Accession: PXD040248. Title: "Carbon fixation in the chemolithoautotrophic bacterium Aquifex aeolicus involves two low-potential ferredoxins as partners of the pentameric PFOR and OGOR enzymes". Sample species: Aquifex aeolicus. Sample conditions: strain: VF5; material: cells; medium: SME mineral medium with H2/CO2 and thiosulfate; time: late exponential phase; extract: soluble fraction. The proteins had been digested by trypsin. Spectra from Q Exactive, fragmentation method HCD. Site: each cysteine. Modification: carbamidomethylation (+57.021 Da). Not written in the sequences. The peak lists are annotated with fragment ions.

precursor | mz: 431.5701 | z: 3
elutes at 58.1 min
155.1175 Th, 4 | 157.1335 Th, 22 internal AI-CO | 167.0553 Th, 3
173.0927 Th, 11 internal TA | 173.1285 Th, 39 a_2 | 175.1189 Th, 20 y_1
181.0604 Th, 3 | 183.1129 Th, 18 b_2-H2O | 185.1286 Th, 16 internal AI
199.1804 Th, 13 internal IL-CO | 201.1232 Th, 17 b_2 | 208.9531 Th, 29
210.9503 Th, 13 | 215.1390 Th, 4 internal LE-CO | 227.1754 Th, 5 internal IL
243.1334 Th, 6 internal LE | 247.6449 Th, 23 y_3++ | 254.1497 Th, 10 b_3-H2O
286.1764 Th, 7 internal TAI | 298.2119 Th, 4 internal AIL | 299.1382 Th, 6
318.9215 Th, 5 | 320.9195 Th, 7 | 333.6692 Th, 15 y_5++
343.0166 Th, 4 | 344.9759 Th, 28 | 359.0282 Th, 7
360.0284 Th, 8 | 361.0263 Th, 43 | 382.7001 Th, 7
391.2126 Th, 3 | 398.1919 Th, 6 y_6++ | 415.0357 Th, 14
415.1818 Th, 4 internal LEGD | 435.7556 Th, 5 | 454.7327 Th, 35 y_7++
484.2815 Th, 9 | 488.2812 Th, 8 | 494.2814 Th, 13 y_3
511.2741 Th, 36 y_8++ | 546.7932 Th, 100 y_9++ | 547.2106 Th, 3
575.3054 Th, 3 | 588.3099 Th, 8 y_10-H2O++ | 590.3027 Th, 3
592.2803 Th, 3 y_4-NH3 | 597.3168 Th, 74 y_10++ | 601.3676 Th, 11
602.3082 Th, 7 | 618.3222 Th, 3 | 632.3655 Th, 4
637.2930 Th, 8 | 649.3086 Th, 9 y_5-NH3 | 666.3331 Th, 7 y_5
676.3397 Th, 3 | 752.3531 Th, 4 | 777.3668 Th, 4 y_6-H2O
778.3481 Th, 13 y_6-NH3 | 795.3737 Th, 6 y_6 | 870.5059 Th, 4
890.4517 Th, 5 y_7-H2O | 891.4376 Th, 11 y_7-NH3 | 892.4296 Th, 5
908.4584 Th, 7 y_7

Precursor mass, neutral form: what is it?
That works out to 1291.688 Da: (m/z − 1.00728) × 3.

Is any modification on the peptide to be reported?
None.

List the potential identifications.
VTAILEGDYRR
Est. probability: 99%